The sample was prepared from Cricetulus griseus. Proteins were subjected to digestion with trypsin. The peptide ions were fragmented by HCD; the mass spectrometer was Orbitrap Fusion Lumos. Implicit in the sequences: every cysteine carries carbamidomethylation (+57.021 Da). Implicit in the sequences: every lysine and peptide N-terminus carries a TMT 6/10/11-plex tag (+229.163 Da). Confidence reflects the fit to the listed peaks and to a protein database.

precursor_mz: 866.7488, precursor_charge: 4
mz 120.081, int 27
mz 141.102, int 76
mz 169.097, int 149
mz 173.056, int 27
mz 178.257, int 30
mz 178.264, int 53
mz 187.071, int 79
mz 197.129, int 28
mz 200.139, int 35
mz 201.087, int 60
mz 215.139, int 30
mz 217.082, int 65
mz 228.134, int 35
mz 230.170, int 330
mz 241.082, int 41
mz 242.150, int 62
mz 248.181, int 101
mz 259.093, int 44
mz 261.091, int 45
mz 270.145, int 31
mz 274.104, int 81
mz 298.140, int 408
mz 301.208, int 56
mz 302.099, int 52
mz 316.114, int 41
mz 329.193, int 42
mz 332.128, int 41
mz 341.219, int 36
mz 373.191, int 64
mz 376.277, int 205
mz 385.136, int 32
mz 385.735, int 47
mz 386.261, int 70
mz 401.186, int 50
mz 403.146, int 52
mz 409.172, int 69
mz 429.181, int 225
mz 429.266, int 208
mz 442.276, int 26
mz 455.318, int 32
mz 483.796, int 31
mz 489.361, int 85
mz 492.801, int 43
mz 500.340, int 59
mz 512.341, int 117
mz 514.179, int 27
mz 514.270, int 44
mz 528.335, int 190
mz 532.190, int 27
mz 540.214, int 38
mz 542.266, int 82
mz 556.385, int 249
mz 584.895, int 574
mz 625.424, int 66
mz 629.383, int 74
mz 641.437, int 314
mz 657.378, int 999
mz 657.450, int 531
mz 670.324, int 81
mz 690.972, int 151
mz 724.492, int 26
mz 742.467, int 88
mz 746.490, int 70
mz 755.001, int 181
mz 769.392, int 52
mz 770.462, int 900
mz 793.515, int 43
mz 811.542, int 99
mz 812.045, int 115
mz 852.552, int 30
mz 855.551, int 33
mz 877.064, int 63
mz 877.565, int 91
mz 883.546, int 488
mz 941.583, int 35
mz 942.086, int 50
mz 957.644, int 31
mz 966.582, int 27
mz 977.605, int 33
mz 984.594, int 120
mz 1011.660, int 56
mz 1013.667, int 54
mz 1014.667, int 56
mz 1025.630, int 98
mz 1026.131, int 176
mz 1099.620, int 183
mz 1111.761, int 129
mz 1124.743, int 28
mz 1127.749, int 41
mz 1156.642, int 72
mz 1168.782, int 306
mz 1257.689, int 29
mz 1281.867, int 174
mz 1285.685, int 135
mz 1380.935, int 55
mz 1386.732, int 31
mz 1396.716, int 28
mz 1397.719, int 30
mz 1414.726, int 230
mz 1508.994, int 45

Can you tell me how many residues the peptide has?
A total of 26 residues.

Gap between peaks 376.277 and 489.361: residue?
Peak-to-peak difference 113.084; matches leucine or isoleucine (L/I), residue mass 113.084.

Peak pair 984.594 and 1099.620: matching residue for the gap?
For a gap of 115.026, the match is aspartate (D), with residue mass 115.027.

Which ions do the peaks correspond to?
- 376.277: y1 +K
- 489.361: y2 +L
- 657.450: y4 +PA
- 1111.761: y6 +PK
- 556.385: y6^2
- 1168.782: y7 +G
- 584.895: y7^2
- 1281.867: y8 +L
- 641.437: y8^2
- 1380.935: y9 +V
- 690.972: y9^2
- 1508.994: y10 +Q
- 755.001: y10^2
- 811.542: y11^2 +I
- 877.064: y12^2 +M
- 941.583: y13^2 +E
- 1025.630: y15^2 +PA
- 301.208: b1 +A
- 429.266: b2 +Q
- 528.335: b3 +V
- 657.378: b4 +E
- 770.462: b5 +I
- 883.546: b6 +I
- 984.594: b7 +T
- 1099.620: b8 +D
- 1156.642: b9 +G
- 1285.685: b10 +E
- 1414.726: b11 +E
- 746.490: y10-17^2
- 966.582: b7-18
- 1396.716: b11-18
- 500.340: a3
- 629.383: a4
- 742.467: a5
- 855.551: a6
- 1257.689: a10
- 1386.732: a11
- 141.102: PA-28 internal
- 169.097: PA internal
- 173.056: DG internal
- 187.071: GE internal
- 197.129: IT-18 internal
- 200.139: QV-28 internal
- 201.087: AE internal
- 215.139: IT internal
- 217.082: TD internal
- 228.134: QV internal
- 241.082: EE-18 internal
- 242.150: IQ internal
- 259.093: EE internal
- 261.091: EM internal
- 274.104: TDG internal
- 298.140: EPA internal
- 302.099: DGE internal
- 316.114: GEE internal
- 332.128: AEM internal
- 341.219: IQV internal
- 373.191: MIQ internal
- 403.146: TDGE internal
- 429.181: PAEM internal
- 455.318: PK internal
- 512.341: GPK internal
- 542.266: PAEMI internal
- 625.424: LGPK internal
- 670.324: PAEMIQ internal
- 230.170: tag ion
- 812.045: y11^2+i
- 877.565: y12^2+i
- 942.086: y13^2+i
- 1026.131: y15^2+i
- 1397.719: b11-18+i

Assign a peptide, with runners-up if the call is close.
AQVEIITDGEEPAEMIQVLGPKPALK
Reliability: near certain

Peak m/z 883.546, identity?
m/z 883.546 is labelled b6, which refers to the first 6 residues (AQVEII), charge 1+.

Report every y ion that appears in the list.
y1, y2, y4, y6, y7, y8, y9, y10, y11, y12, y13 and y15.